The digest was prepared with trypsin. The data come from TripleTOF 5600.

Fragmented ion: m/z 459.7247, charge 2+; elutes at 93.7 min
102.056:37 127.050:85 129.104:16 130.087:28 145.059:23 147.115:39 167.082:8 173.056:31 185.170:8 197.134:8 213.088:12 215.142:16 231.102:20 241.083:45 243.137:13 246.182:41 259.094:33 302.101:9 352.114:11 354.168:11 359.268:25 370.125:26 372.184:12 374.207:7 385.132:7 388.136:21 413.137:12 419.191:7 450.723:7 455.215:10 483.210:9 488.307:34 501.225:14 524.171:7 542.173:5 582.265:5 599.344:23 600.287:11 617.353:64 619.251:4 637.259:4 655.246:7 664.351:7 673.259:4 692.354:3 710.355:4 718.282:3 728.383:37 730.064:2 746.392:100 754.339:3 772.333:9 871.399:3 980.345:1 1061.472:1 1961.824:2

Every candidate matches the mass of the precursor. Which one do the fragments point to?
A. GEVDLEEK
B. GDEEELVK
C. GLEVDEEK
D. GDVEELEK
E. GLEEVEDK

B fits best. b and y ions that find a matching peak: 2 for A, 10 for B, 2 for C, 4 for D and 2 for E.

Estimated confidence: 0.99
Annotated peaks: 102.056: imm(E); 129.104: y1-H2O; 130.087: y1-NH3; 145.059: a2; 147.115: y1; 173.056: b2; 241.083: EE-H2O internal; 243.137: EL internal; 246.182: y2; 259.094: EE internal; 302.101: b3; 359.268: y3; 370.125: EEE-H2O internal; 388.136: EEE internal; 413.137: b4-H2O; 450.723: p-H2O²⁺; 488.307: y4; 542.173: b5-H2O; 599.344: y5-H2O; 617.353: y5; 655.246: b6-H2O; 673.259: b6; 728.383: y6-H2O; 746.392: y6; 754.339: b7-H2O; 772.333: b7